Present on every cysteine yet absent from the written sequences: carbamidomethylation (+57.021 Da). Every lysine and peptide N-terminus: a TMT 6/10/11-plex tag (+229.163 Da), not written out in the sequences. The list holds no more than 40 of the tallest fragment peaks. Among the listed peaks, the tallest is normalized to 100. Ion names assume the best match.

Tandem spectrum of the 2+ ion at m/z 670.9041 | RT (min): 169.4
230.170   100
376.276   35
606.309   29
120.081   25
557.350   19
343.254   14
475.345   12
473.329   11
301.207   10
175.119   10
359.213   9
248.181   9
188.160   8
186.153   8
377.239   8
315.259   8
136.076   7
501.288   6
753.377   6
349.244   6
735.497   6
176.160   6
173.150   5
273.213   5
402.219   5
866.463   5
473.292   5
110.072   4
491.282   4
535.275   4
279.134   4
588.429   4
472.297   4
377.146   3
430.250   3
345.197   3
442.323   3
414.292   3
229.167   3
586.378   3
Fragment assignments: 376.276 (y(1) +K), 475.345 (y(2) +V), 588.429 (y(3) +I), 735.497 (y(4) +F), 377.239 (b(1) +F), 491.282 (b(2) +N), 606.309 (b(3) +D), 753.377 (b(4) +F), 866.463 (b(5) +I), 349.244 (a(1)), 377.146 (internal-NDF), 120.081 (imm. F), 230.170 (tag ion)
Putative peptide: FNDFIVK
How sure: 99%
Formula: C59[13C]8H103N11[15N]2O15
Monoisotopic mass: 1339.7906 Da
Mass error: +2.3 ppm
Intensity explained: 57%
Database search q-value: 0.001
Protein's organism: Emiliania huxleyi
Precursor neutral mass: 1339.794 Da

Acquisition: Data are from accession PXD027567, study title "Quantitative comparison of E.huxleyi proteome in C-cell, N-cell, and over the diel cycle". organism=Emiliania huxleyi. Protease used: trypsin. Instrument: Q Exactive HF, HCD.